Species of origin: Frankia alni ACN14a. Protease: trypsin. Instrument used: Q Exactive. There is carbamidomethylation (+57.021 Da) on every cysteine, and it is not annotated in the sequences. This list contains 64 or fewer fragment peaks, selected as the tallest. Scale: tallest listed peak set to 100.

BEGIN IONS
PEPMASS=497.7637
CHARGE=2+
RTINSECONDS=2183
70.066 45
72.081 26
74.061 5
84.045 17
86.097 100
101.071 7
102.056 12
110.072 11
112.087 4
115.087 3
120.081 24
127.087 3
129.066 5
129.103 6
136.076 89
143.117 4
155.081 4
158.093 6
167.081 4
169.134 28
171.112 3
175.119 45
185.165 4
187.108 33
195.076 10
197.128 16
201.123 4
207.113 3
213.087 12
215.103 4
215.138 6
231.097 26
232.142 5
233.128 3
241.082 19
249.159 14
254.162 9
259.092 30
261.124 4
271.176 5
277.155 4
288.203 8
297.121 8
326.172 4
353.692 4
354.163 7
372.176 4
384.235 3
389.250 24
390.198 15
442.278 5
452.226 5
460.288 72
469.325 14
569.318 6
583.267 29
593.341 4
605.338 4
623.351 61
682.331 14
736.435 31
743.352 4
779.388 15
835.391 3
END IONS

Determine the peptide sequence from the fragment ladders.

A neutral mass of 993.513 Da follows from the precursor at m/z 497.7637 with charge 2+.

y ladder, read from the C-terminal end, beginning with water plus a proton (19.018):
y1 175.119: +156.101 = R
y2 288.203: +113.084 = L/I
y3 389.250: +101.047 = T
y4 460.288: +71.038 = A
y5 623.351: +163.063 = Y
y6 736.435: +113.084 = L/I
Delta mass, final y ion to intact peptide (MH+): 258.09 = perhaps E + E

b ions in order from the N-terminus, measured from a proton (1.007):
b2 259.092: +258.085 = perhaps E + E
b3 372.176: +113.084 = L/I

Result: (258.085 Da)LYATLR, incomplete where a mass is shown. I and L are not distinguished.

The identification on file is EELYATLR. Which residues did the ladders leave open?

EE weighs 258.085, for the gap of 258.085.
Its calculated mass is 993.513 Da, and the precursor gives 993.513.

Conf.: almost certain
Peak assignments: 74.061 T immonium; 84.045 E-H2O immonium; 86.097 L/I immonium; 102.056 a1; 112.087 R-NH3 immonium; 136.076 Y immonium; 158.093 y1-NH3; 175.119 y1; 197.128 TL-H2O internal; 215.138 TL internal; 231.097 a2; 241.082 b2-H2O; 249.159 LY-CO internal; 259.092 b2; 271.176 y2-NH3; 277.155 LY internal; 288.203 y2; 354.163 b3-H2O; 372.176 b3; 389.250 y3; 442.278 y4-H2O; 460.288 y4; 605.338 y5-H2O; 623.351 y5; 736.435 y6